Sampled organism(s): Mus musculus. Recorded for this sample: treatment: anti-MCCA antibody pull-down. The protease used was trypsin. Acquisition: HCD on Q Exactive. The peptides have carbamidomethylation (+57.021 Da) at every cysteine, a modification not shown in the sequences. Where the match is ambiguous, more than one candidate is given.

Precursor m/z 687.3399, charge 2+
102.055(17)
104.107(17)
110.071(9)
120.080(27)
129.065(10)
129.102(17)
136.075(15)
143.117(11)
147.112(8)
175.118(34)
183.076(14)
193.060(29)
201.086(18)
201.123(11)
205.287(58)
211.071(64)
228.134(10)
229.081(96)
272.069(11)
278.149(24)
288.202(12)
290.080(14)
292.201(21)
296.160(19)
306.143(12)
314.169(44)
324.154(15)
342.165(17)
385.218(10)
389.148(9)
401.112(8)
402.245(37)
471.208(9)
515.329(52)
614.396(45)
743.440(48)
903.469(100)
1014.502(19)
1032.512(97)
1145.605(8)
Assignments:
903.47,y7
1032.51,y8
229.08,b2
211.07,b2-H2O
515.33,y4
743.44,y6
614.40,y5
314.17,a3
402.25,y3
175.12,y1
1014.50,y8-H2O
201.09,a2
342.17,b3
102.06,Imm-E
324.15,b3-H2O
290.08,int EC
288.20,y2
272.07,int EC-H2O
228.13,int IN
385.22,y3-NH3
471.21,b4
389.15,int CEV
1145.61,y9
Proposed sequence: [Acetyl]-EGIECEVINLR, fairly high
PTMs: acetylation on the N-terminus; Elemental formula: C57H96N16O21S; Explained intensity: 72%; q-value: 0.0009; From protein: Pyruvate dehydrogenase E1 component subunit beta, mitochondrial (Pdhb, Q9D051); Protein positions: 259-269; Organism: Mus musculus; Precursor neutral mass: 1372.665 Da